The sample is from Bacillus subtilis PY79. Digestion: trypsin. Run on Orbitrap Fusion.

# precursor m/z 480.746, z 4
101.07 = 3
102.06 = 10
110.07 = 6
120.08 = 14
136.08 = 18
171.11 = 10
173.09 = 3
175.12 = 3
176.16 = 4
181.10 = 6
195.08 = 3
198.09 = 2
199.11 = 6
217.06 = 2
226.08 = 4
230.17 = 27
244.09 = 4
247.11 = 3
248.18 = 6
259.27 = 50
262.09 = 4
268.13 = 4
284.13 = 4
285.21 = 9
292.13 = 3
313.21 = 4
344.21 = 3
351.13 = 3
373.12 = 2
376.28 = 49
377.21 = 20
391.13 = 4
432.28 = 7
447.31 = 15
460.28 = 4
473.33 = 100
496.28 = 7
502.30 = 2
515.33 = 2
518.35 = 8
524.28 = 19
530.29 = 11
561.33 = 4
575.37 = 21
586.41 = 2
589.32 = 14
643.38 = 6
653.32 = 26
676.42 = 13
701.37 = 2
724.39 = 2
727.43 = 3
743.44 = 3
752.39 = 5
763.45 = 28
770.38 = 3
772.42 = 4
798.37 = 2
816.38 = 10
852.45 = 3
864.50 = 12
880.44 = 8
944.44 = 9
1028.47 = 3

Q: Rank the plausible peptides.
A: [TMT6plex]-M[Oxidation]FEYQM[Oxidation]NELPK[TMT6plex] (99%)

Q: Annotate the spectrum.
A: 473.33 = y2, 376.28 = y1, 230.17 = whole tag, 653.32 = b3, 377.21 = b1, 524.28 = b2, 136.08 = imm Y, 120.08 = imm F, 589.32 = b3-CH4SO, 816.38 = b4, 102.06 = imm E, 944.44 = b5, 880.44 = b5-CH4SO, 496.28 = a2, 752.39 = b4-CH4SO, 262.09 = internal-M[Oxidation]N, 226.08 = internal-NE-H2O, 460.28 = b2-CH4SO, 391.13 = internal-M[Oxidation]NE, 244.09 = internal-NE, 292.13 = internal-YQ, 101.07 = imm Q, 373.12 = internal-M[Oxidation]NE-H2O, 586.41 = y3, 798.37 = b4-H2O